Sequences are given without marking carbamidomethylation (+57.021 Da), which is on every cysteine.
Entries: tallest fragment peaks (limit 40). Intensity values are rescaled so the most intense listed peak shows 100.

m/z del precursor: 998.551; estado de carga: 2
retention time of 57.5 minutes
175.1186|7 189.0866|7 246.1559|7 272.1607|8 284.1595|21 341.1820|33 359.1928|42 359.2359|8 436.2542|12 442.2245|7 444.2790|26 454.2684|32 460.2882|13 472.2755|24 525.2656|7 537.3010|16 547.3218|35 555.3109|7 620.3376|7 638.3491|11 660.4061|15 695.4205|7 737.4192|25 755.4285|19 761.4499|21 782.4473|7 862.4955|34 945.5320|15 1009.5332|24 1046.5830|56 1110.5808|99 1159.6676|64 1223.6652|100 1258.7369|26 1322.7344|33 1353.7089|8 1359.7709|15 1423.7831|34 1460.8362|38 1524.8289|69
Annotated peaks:
  175.1186 y1
  246.1559 y2
  359.2359 y3
  460.2882 y4
  547.3218 y5
  660.4061 y6
  761.4499 y7
  862.4955 y8
  1009.5332 y9
  1110.5808 y10
  1223.6652 y11
  1322.7344 y12
  1423.7831 y13
  1524.8289 y14
  189.0866 b2
  359.1928 b4
  472.2755 b5
  945.5320 y9-CH4SO
  1046.5830 y10-CH4SO
  1159.6676 y11-CH4SO
  1258.7369 y12-CH4SO
  1460.8362 y14-CH4SO
  284.1595 b3-H2O
  341.1820 b4-H2O
  454.2684 b5-H2O
  555.3109 b6-H2O
  755.4285 b8-H2O
  444.2790 a5
  272.1607 internal GIT
Ranked matches: {"TSLGITTVLTM[Oxidation]TTLSTIAR": "99%"}
Mods: oxidation on M11
Molecular formula: C85H154N22O30S
Explained intensity: 88%
Residues the ladder does not order: T1-S2, L3-G4

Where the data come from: Species of origin: Homo sapiens. Proteins were proteolysed with trypsin. The technique used to fragment the peptides was HCD.